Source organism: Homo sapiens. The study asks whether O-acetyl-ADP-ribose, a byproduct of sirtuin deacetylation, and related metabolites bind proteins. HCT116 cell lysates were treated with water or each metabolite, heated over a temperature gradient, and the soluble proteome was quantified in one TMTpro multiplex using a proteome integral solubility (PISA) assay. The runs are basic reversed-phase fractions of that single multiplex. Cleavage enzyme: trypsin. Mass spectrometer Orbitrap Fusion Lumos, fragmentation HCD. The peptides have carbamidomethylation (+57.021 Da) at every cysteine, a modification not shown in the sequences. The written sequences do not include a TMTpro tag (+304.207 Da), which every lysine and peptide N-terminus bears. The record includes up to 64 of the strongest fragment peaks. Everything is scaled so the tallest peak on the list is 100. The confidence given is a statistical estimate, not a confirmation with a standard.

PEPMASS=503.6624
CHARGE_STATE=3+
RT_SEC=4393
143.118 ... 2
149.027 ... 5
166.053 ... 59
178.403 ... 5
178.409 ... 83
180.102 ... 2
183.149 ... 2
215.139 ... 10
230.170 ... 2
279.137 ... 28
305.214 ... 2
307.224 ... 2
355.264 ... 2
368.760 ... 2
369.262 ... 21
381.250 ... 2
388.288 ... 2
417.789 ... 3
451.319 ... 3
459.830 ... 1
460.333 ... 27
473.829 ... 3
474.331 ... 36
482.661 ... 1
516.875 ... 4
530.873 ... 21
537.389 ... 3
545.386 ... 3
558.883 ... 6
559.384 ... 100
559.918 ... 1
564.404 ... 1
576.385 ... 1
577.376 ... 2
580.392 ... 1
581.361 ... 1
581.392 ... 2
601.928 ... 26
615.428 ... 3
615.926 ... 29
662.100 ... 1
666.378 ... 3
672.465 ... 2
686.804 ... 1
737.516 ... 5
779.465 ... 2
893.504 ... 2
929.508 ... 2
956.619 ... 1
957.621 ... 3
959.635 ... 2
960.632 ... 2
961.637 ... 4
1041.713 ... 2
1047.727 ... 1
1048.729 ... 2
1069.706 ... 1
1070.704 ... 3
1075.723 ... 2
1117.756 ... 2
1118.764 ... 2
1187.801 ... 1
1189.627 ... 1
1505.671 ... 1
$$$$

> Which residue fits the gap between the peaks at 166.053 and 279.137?
Observed 113.084, residue mass 113.084, matched to leucine or isoleucine (L/I).

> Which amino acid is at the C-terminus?
Methionine, i.e. M.

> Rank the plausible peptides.
KPIIGILM(+15.99)
Match confidence: near certain, 99%
Also possible: n/a

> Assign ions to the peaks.
166.053 y1 | 279.137 y2 | 737.516 b1 | 369.262 b1++ | 417.789 b2++ | 474.331 b3++ | 530.873 b4++ | 1117.756 b5 | 559.384 b5++ | 615.926 b6++ | 672.465 b7++ | 215.139 y2-CH4SO | 381.250 internal PIIG | 305.214 intact tag | 1118.764 b5 isotope

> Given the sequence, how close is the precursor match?
The calculated m/z is 503.6625, so the error is -0.2 ppm.

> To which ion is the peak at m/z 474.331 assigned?
The ion at m/z 474.331 is b3++, corresponding to the first 3 residues (KPI), charge 2+.

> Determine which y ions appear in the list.
y1 and y2.